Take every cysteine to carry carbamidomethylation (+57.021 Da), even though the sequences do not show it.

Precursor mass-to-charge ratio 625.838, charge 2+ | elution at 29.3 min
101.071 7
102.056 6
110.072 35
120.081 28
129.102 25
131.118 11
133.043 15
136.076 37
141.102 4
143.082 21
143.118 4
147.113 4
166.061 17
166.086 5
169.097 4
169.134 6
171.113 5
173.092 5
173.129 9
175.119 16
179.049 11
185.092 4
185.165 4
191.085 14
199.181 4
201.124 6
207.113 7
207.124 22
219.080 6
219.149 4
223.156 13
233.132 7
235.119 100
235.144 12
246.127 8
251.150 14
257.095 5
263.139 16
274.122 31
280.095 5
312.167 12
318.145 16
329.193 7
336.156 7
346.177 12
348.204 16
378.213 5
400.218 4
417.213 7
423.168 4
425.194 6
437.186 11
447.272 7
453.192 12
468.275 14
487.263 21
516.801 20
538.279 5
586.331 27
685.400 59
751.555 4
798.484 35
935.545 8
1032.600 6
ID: SMPHIVVGTPGR
Confidence in the match: confident, 99%
Mods: none
Intensity explained: 36%
Backbone bonds with an ion: 8 of 11
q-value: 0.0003
Neutral mass: 1249.661 Da
Order taken from the database: S1-M2, G8-T9, P10-G11
What each peak is: 110.072 (Imm-H) | 175.119 (y1) | 191.085 (a2) | 219.080 (b2) | 312.167 (y3-NH3) | 329.193 (y3) | 348.204 (internal PHI) | 425.194 (a4) | 447.272 (internal PHIV) | 453.192 (b4) | 468.275 (y9++) | 487.263 (y5) | 516.801 (y10++) | 586.331 (y6) | 685.400 (y7) | 798.484 (y8) | 935.545 (y9) | 1032.600 (y10)

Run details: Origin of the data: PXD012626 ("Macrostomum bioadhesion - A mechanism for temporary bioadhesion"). This sample is of Macrostomum lignano origin. Experimental condition: strain: DV1. Proteins were proteolysed with trypsin. Spectra from Q Exactive, fragmentation method HCD.